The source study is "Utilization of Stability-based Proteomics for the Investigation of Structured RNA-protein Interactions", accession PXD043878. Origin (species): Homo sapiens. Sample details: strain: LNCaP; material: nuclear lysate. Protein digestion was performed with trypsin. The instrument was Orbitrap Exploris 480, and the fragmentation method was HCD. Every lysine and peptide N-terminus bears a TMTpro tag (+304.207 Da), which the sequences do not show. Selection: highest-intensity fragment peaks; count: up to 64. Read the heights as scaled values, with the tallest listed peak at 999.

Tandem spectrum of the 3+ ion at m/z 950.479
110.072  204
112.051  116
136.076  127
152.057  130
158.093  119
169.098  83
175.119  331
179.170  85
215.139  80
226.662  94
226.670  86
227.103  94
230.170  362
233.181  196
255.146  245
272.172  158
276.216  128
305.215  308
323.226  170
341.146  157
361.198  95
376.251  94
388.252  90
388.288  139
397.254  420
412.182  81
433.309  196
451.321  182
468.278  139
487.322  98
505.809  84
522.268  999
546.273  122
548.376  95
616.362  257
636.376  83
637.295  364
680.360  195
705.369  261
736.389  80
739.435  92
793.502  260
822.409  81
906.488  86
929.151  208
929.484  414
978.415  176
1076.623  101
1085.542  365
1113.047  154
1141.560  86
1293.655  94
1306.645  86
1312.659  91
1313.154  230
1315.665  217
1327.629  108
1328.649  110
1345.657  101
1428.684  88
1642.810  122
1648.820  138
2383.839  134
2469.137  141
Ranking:
  M(ox)VEPENAVTITPLRPEDDYSPR [good]
Matched intensity: 45%
Organism: Homo sapiens
Precursor neutral mass: 2848.415 Da
Order not shown by the fragments: M1-E3, P4-R14, P15-D17, Y19-S20
Peak labels: 136.08: imm(Y); 158.09: y1-NH3; 175.12: y1; 255.15: y2-NH3; 272.17: y2; 305.22: whole tag; 341.15: PEN internal; 412.18: PENA internal; 487.32: b2-CH4SO; 522.27: y4; 616.36: b3-CH4SO; 637.30: y5; 680.36: b3; 929.15: parent-CH4SO^3; 929.48: parent-CH4SO^3+i; 978.42: y8; 1085.54: y19^2; 1141.56: y20-NH3^2; 1327.63: y11-NH3; 1428.68: y12-NH3; 1642.81: y14-NH3